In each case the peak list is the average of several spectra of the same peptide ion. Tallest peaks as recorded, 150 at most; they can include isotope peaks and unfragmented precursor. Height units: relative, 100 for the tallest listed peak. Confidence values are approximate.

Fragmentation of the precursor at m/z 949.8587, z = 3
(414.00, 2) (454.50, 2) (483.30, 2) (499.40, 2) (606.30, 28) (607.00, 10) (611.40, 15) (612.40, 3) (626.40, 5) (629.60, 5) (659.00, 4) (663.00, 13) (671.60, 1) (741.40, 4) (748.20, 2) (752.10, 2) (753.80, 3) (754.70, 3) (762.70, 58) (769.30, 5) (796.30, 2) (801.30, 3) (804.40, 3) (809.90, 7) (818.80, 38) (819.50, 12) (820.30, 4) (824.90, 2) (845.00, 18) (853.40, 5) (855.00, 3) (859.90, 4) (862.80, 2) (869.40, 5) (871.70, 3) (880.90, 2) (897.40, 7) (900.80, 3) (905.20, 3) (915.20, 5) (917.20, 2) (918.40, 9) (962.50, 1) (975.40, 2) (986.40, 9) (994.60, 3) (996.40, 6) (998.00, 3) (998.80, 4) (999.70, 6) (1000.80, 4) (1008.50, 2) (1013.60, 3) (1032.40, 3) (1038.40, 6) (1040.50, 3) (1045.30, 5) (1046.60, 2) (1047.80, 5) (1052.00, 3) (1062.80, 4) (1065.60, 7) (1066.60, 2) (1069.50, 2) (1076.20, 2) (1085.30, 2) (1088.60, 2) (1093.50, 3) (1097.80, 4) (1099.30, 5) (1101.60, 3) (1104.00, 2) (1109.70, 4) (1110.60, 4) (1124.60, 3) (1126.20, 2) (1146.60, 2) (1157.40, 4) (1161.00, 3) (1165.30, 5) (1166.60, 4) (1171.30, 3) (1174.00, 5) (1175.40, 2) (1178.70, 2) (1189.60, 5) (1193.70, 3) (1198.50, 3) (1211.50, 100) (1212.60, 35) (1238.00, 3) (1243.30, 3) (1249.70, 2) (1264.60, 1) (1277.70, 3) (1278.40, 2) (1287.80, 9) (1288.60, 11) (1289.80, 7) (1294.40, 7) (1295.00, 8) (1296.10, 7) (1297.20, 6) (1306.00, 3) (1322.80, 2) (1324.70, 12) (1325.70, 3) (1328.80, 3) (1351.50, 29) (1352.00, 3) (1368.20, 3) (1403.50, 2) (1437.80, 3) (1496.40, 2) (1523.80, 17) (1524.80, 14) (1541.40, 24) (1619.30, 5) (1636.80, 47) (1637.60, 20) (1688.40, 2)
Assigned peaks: y8+ at 986.40 | y10+ at 1211.50 | y10++ at 606.30 | y11+ at 1324.70 | y11++ at 663.00 | y12+ at 1437.80 | y14++ at 869.40 | y16++ at 998.00 | b6+ at 626.40 | b10+ at 1110.60 | b13+ at 1523.80 | b13++ at 762.70 | b14+ at 1636.80 | b14++ at 818.80 | b22++ at 1295.00 | b23++ at 1351.50 | y10+ M+1 at 1212.60 | y11+ M+1 at 1325.70 | b13+ M+1 at 1524.80
Potential peptides:
#1 LVLTAQQVQEWNLLPQDIQQEILK | 90%
Calculated monoisotopic mass: 2846.5542 Da
Share of listed intensity explained: 50%
Bond coverage: 9 of 23
From protein: U1 snRNP-associated protein usp108 (usp108, Q09848)
Residues the ladder does not order: L1-Q6, Q7-V8, Q9-E10, W11-N12, P15-Q16, D17-I22

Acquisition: In terms of species, the sample is from Schizosaccharomyces pombe. Fragmentation = CID. Fragments were measured at unit resolution, so match them within 0.5 m/z.